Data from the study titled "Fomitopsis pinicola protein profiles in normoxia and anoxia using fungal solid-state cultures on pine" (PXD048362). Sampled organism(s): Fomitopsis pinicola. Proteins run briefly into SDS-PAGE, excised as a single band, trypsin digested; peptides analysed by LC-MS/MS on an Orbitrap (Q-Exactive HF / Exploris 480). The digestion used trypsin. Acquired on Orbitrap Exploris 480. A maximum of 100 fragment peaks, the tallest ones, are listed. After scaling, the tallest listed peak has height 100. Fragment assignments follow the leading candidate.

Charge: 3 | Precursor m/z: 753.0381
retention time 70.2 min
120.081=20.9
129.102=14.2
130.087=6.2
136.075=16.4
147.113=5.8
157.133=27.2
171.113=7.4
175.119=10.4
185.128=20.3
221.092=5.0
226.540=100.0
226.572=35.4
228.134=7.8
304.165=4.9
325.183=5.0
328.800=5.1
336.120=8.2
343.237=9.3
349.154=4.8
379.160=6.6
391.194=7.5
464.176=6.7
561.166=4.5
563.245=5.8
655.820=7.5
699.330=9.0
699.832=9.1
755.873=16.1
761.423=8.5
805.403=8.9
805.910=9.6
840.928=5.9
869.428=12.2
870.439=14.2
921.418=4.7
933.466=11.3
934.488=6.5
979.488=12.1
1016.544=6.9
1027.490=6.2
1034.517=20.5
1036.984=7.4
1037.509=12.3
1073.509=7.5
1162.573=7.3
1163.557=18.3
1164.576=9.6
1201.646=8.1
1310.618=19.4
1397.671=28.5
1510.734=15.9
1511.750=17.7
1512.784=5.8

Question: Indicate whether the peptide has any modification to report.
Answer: No.

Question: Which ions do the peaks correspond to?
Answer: 175.119: y1 +R, 304.165: y2 +E, 391.194: y3 +S, 761.423: y6 +KEL, 933.466: y8 +GD, 1034.517: y9 +T, 1163.557: y10 +E, 1310.618: y11 +F, 655.820: y11^2, 1397.671: y12 +S, 699.330: y12^2, 1510.734: y13 +L, 755.873: y13^2, 805.403: y14^2 +V, 840.928: y15^2 +A, 869.428: y16^2 +G, 979.488: y18^2 +GY, 1036.984: y19^2 +D, 185.128: b2 +IA, 157.133: a2, 171.113: int AV, 221.092: int GY, 228.134: int GAV, 336.120: int DGY, 120.081: imm(F), 136.075: imm(Y), 699.832: y12^2 iso1, 805.910: y14^2 iso1, 1511.750: y13 iso1

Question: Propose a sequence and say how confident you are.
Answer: IADGYGAVLSFETGDKELSER
Assignment confidence: 99%